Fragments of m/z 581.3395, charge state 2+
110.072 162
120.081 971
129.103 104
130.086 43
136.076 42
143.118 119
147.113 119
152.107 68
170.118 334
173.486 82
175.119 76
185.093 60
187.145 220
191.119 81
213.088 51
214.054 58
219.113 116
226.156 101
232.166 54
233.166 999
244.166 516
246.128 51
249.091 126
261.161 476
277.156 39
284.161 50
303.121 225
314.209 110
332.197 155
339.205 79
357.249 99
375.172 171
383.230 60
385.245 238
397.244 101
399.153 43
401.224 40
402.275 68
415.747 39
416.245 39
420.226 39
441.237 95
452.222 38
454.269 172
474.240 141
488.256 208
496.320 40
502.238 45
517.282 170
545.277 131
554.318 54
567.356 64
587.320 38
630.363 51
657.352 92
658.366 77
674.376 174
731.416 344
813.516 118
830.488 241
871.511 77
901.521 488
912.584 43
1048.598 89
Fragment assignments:
mz,ion
147.113,y1
244.166,y2
357.249,y3
517.282,y4
731.416,y5
830.488,y6
415.747,y6++
901.521,y7
1048.598,y8
261.161,b2
332.197,b3
129.103,y1-H2O
130.086,y1-NH3
226.156,y2-H2O
233.166,a2
191.119,FA-CO internal
219.113,FA internal
314.209,VK[hydroxyisobutyryl] internal
375.172,K[hydroxyisobutyryl]C[Carbamidomethyl] internal
385.245,AVK[hydroxyisobutyryl] internal
474.240,VK[hydroxyisobutyryl]C[Carbamidomethyl] internal
488.256,K[hydroxyisobutyryl]C[Carbamidomethyl]I internal
545.277,AVK[hydroxyisobutyryl]C[Carbamidomethyl] internal
120.081,F immonium
416.245,y6++ iso1
Match: LFAVK[hydroxyisobutyryl]C[Carbamidomethyl]IPK
Conf.: highly likely
Could also be: none
PTMs: hydroxyisobutyrylation on K5 and carbamidomethylation on C6
Calculated monoisotopic mass: 1160.6628 Da
Share of listed intensity explained: 64%
Cleavages seen: 8 of 8
From protein: Calcium/calmodulin-dependent protein kinase type 1D (Camk1d, Q8BW96)
Measured neutral mass: 1160.664 Da

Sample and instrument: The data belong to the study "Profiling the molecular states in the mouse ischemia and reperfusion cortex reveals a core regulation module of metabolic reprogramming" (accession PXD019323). Species sampled: Mus musculus. Cleaved with trypsin. The peptide ions were fragmented by HCD; the mass spectrometer was Q Exactive Plus.